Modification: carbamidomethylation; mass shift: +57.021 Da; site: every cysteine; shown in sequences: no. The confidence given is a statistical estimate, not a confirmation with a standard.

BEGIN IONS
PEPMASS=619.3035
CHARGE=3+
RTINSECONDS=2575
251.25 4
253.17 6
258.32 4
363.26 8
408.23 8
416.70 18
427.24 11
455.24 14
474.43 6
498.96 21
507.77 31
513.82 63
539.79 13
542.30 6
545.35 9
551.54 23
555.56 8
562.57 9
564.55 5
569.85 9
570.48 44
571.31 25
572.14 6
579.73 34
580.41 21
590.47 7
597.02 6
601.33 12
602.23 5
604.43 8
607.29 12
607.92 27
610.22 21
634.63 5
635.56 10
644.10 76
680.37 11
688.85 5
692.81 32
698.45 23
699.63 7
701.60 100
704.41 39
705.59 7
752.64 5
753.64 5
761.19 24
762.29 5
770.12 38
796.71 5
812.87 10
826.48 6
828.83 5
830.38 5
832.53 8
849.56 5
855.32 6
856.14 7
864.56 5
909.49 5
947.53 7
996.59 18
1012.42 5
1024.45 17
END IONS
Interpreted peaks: y3 at 363.26; y5 at 590.47; y6 at 704.41; y7 at 832.53; y7(2+) at 416.70; y8 at 947.53; y8(2+) at 474.43; y10(2+) at 579.73; y12(2+) at 644.10; y13(2+) at 701.60; y14(2+) at 770.12; y14(3+) at 513.82; y15(2+) at 826.48; y15(3+) at 551.54; b7 at 698.45; b9 at 909.49; b10 at 1024.45; b14(3+) at 498.96; b6-NH3 at 610.22; b7-H2O at 680.37; a4 at 427.24; a5 at 542.30; b4 or b9(2+) at 455.24; y16(3+) or b5 at 570.48; b7 M+1 at 699.63; y6 M+1 at 705.59
Potential peptides:
1. FGLHN[+0.9840]GAPNDKNNLSEK, near certain
PTMs: deamidation on N5
Calculated monoisotopic mass: 1854.8860 Da
Precursor mass error: +1.4 ppm
Intensity explained: 62%
Backbone bonds with an ion: 10 of 16
Organism: Rhizobium leguminosarum
Stretches of unproven order: F1-G2, G6-A7, P8-N9, N13-L14, S15-K17

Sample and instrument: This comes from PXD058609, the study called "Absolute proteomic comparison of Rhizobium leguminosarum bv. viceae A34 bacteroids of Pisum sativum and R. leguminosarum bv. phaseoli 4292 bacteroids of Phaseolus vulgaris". Experimental condition: material: root nodule bacteroids. The digestion used trypsin. Instrument: LTQ Orbitrap; fragmentation: CID. Low-resolution MS/MS; allow 0.5 m/z on fragment masses.